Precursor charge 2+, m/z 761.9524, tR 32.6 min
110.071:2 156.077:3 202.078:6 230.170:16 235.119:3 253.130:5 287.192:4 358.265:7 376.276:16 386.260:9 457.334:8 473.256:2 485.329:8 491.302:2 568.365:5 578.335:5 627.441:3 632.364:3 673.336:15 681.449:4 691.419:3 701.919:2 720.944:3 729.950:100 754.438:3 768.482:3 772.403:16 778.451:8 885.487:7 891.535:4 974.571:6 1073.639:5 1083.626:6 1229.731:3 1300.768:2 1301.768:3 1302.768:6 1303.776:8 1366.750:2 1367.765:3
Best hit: [+229.1629]-GVVM[+15.9949]ISLSDK[+229.1629] (confidence 0.99)
Chemical formula: C61[13C]8H121N13[15N]2O20S
Calculated mass: 1521.8842 Da
Precursor mass error: +4.0 ppm
Explained intensity: 69%
Bond coverage: 9 of 9
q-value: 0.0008
Order not shown by the fragments: none
Fragment assignments: intact tag 230.170; b1 287.192; a2 358.265; y1 376.276; b2 386.260; a3 457.334; b3 485.329; y2 491.302; b4-CH4SO 568.365; y3 578.335; b4 632.364; b5-CH4SO 681.449; y4 691.419; precursor-CH4SO++ 729.950; b6-CH4SO 768.482; y5 778.451; y6 891.535; y7-CH4SO 974.571; y8-CH4SO 1073.639; b9-CH4SO 1083.626

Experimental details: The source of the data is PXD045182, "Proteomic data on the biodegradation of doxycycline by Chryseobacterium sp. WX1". Sample source (organism): Chryseobacterium sp. P567. Proteins were cut into peptides with trypsin. Instrument and fragmentation method: Orbitrap Exploris 480, HCD.